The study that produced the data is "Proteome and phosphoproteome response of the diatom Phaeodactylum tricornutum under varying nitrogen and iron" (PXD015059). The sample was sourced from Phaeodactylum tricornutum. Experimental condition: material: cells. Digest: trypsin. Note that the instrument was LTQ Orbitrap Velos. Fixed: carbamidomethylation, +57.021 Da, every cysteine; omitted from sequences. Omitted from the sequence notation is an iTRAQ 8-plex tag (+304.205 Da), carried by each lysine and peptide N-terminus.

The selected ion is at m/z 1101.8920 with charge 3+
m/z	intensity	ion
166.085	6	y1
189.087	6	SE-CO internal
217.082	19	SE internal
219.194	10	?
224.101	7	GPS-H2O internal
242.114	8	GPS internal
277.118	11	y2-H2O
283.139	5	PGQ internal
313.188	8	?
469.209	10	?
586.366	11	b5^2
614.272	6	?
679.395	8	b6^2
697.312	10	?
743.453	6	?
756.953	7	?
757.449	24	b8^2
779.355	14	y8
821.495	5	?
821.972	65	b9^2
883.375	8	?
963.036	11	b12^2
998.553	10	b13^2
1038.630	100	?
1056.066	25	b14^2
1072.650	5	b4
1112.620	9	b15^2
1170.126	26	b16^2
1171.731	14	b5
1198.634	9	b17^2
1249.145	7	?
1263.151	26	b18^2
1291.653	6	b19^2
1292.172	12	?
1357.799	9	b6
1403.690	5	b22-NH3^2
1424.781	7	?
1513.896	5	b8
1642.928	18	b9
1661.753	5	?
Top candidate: TFSKVWGVEPGQADLDGEGPSGVSEF
Chance of being right: 0.99
Monoisotopic mass: 3302.6557 Da
Mass error: -0.5 ppm
Matched intensity: 64%
Bond coverage: 14 of 25
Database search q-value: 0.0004
Species: Phaeodactylum tricornutum